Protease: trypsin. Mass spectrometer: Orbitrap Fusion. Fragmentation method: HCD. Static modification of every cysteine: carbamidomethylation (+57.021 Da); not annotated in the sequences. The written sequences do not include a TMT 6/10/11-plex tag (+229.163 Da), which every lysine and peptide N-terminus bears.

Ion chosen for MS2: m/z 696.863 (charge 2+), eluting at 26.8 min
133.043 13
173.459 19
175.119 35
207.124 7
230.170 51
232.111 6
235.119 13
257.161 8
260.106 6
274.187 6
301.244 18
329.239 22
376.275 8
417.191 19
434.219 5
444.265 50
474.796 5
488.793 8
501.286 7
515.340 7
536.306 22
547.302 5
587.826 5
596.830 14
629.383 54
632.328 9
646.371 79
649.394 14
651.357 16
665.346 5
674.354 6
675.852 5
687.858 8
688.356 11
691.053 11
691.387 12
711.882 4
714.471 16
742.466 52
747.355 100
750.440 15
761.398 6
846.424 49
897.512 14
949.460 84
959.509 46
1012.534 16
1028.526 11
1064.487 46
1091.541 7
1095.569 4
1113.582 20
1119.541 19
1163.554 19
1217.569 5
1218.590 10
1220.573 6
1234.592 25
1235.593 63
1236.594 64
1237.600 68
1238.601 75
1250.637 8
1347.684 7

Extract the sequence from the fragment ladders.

The 2+ precursor at m/z 696.863 corresponds to a neutral mass of 1391.711 Da.

y ladder, read from the C-terminal end, beginning with water plus a proton (19.018):
y1 175.119: +156.101 = R
y2 274.187: +99.068 = V
y3 434.219: +160.032 = C(+57.02)
y4 547.302: +113.083 = L/I
y5 646.371: +99.069 = V
y6 761.398: +115.027 = D
y8 949.460: +188.062 = a gap that could be G + M, or S + T
y9 1064.487: +115.027 = D
Whole peptide (MH+) minus the last y ion: 328.23 = V with the terminal +229.16

b ladder as read from the N-terminus, with a proton (1.007) as the base:
b1 329.239: +328.232 = V with the terminal +229.16
b2 444.265: +115.026 = D
b3 501.286: +57.021 = G
b4 632.328: +131.042 = M
b5 747.355: +115.027 = D
b6 846.424: +99.069 = V
b7 959.509: +113.085 = L/I
b8 1119.541: +160.032 = C(+57.02)
Going from the last b ion to the whole peptide (MH+ minus water): 255.17 = a gap that could be R + V

The matched peptide reads VDGMDVLCVR and has a calculated mass of 1391.710 Da. Note that the steps do not separate L from I.

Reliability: 0.99
Assigned peaks:
| m/z | ion |
|---|---|
| 133.043 | C(cam) immonium |
| 175.119 | y1 |
| 230.170 | whole tag |
| 232.111 | int CV-28 |
| 257.161 | y2-17 |
| 260.106 | int CV |
| 274.187 | y2 |
| 301.244 | a1 |
| 329.239 | b1 |
| 417.191 | y3-17 |
| 434.219 | y3 |
| 444.265 | b2 |
| 501.286 | b3 |
| 547.302 | y4 |
| 632.328 | b4 |
| 646.371 | y5 |
| 687.858 | p-18(2+) |
| 688.356 | p-17(2+) |
| 747.355 | b5 |
| 761.398 | y6 |
| 846.424 | b6 |
| 949.460 | y8 |
| 959.509 | b7 |
| 1064.487 | y9 |
| 1091.541 | a8 |
| 1119.541 | b8 |